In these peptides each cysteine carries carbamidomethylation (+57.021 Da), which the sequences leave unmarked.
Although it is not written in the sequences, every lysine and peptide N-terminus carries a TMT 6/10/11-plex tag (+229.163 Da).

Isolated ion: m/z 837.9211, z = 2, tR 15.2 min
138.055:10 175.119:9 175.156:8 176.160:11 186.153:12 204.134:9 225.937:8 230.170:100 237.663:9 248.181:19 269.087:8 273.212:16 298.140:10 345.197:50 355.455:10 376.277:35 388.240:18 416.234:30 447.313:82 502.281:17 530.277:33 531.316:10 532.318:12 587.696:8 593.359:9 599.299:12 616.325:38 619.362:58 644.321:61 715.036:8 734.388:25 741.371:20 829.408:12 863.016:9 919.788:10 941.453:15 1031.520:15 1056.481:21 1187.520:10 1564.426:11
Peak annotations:
| m/z | ion |
|---|---|
| 230.17 | whole tag |
| 298.14 | int. PAE |
| 345.20 | b(1) |
| 376.28 | y(1) |
| 388.24 | a(2) |
| 416.23 | b(2) |
| 447.31 | y(2) |
| 502.28 | a(3) |
| 530.28 | b(3) |
| 616.33 | a(4) |
| 619.36 | y(4) |
| 644.32 | b(4) |
| 734.39 | y(5) |
| 741.37 | b(5) |
| 829.41 | prec-NH3++ |
| 941.45 | b(7) |
| 1031.52 | y(8) |
| 1056.48 | b(8) |
Hits:
1) DANNPAEDGDAK (very high)
Modifications: only the fixed ones
Formula: C63[13C]8H113N17[15N]2O27
Share of listed intensity explained: 74%
Protein match: Non-histone chromosomal protein HMG-17 (Hmgn2, P18437)
Position in protein: 65-76
Organism: Rattus norvegicus
Precursor neutral mass: 1673.828 Da

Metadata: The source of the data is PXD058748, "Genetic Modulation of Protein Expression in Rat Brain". Sample origin: Rattus norvegicus. Sample conditions: material: whole brain. Proteins were subjected to digestion with trypsin. Data were collected with HCD fragmentation on Orbitrap Fusion.